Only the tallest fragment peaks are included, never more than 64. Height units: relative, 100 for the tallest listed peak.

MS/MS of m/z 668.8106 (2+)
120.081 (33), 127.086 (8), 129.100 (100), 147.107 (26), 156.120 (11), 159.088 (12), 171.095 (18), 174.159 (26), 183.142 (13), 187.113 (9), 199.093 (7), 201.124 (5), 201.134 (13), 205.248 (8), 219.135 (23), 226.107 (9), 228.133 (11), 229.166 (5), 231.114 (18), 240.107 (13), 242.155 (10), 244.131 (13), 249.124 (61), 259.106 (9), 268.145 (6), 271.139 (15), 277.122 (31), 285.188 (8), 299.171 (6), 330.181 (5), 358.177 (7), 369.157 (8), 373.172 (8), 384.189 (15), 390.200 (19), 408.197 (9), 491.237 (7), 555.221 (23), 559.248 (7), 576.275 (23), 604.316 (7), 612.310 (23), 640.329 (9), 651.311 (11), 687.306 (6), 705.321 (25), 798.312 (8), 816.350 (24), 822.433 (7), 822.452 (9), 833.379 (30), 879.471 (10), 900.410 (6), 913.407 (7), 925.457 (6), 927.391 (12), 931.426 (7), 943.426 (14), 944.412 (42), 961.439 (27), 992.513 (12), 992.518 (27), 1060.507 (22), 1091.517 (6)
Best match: EFVQQEWNEK
Conf.: secure
Mods: none
Precursor error: -2.2 ppm
Share of listed intensity explained: 38%
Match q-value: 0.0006
Neutral mass: 1335.607 Da
Residues whose order the peaks leave open: E1-F2, N8-K10
Fragment ions:
- 249.124: a2
- 944.412: y7-NH3
- 120.081: imm(F)
- 277.122: b2
- 833.379: y6
- 961.439: y7
- 705.321: y5
- 816.350: y6-NH3
- 576.275: y4
- 1060.507: y8
- 390.200: y3
- 943.426: y7-H2O
- 259.106: b2-H2O
- 373.172: y3-NH3
- 358.177: b3-H2O
- 559.248: y4-NH3
- 687.306: y5-H2O

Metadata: Proteins were proteolysed with trypsin.